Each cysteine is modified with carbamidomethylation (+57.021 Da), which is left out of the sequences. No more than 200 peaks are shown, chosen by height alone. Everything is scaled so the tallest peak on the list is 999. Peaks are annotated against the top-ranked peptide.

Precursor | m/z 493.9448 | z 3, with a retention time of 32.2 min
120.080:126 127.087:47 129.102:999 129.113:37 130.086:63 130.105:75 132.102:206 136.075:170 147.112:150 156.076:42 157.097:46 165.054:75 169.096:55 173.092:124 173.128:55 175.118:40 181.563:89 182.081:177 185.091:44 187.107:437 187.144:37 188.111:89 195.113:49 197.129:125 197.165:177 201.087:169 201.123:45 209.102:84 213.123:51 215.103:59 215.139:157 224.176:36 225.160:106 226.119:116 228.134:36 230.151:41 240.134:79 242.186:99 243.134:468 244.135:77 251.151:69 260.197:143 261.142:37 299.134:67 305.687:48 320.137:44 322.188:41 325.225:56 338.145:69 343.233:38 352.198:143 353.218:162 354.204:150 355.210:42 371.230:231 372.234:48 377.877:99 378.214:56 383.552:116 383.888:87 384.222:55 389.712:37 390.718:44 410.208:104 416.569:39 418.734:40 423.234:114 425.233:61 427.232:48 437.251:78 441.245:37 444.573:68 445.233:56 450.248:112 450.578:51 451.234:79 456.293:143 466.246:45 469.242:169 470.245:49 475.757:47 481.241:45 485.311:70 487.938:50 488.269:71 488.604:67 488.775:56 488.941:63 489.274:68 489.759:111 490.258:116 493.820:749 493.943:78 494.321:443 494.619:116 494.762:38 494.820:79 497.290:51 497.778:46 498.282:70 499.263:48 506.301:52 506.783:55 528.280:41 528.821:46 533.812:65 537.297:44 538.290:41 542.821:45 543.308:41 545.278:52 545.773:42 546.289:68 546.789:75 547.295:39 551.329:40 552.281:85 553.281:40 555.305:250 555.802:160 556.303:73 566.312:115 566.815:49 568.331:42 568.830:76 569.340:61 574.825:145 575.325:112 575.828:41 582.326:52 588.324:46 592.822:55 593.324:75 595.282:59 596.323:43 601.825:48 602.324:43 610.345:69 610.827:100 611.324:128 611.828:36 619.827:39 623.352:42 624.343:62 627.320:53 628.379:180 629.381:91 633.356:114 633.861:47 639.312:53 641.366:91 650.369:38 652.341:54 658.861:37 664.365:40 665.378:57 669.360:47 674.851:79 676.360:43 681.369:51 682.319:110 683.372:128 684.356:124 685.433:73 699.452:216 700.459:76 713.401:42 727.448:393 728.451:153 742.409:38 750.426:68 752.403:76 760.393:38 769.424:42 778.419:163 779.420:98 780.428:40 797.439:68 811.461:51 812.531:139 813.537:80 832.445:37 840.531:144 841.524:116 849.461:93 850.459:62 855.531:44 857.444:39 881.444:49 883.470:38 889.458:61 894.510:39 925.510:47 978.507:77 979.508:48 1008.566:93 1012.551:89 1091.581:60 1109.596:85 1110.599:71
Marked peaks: y(1)+ 132.102, b(2)-H2O+ 224.176, b(2)-NH3+ 225.160, y(4)-H2O++ 226.119, b(2)+ 242.186, y(2)-H2O+ 243.134, y(2)-H2O+ isotope 244.135, y(2)+ 261.142, int PSN 299.134, int HAE-H2O 320.137, int IHA 322.188, int HAE 338.145, a(3)+ 343.233, int TIH 352.198, b(3)-H2O+ 353.218, b(3)-NH3+ 354.204, b(3)-NH3+ isotope 355.210, b(3)+ 371.230, b(3)+ isotope 372.234, b(7)-NH3++ 390.718, int TIHA 423.234, int PSNK 427.232, b(8)-NH3++ 441.245, y(4)-H2O+ 451.234, y(4)+ 469.242, y(4)+ isotope 470.245, precursor-H2O+++ 487.938, precursor-NH3+++ 488.269, precursor-NH3+++ isotope 488.604, precursor-NH3+++ 2nd isotope 488.941, precursor-NH3+++ 3rd isotope 489.274, precursor+++ 493.943, b(9)-H2O++ 497.290, b(9)-NH3++ 497.778, b(9)++ 506.301, y(9)++ 506.783, int PSNKT 528.280, b(5)-H2O+ 537.297, b(5)-NH3+ 538.290, y(10)-H2O++ 546.289, y(10)-NH3++ 546.789, y(10)-NH3++ isotope 547.295, b(5)+ 555.305, b(5)+ isotope 556.303, b(10)-NH3++ 566.312, b(10)-NH3++ isotope 566.815, b(10)++ 574.825, b(10)++ isotope 575.325, b(10)++ 2nd isotope 575.828, y(5)+ 582.326, b(11)-NH3++ 601.825, b(11)-NH3++ isotope 602.324, b(11)++ 610.345, y(11)-H2O++ 610.827, y(11)-H2O++ isotope 611.324, y(11)-H2O++ 2nd isotope 611.828, y(11)++ 619.827, a(6)+ 641.366, b(6)-NH3+ 652.341, b(6)+ 669.360, y(12)++ 676.360, y(6)+ 683.372, b(7)+ 797.439, y(7)+ 811.461, y(8)+ 925.510, y(9)+ 1012.551, y(10)-H2O+ 1091.581, y(10)+ 1109.596, y(10)+ isotope 1110.599
Call: KLEPSNKTIHAEL - 0.99
Modified residues: none; Formula: C65H110N18O21; Monoisotopic mass: 1478.8093 Da; Explained intensity: 32%; Cleavages seen: 12 of 12; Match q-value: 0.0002

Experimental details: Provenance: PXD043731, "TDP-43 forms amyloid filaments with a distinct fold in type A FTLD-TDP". Sampled organism(s): Homo sapiens. Proteins were proteolysed with chymotrypsin. Fragment spectra were generated by HCD and measured on Orbitrap Eclipse.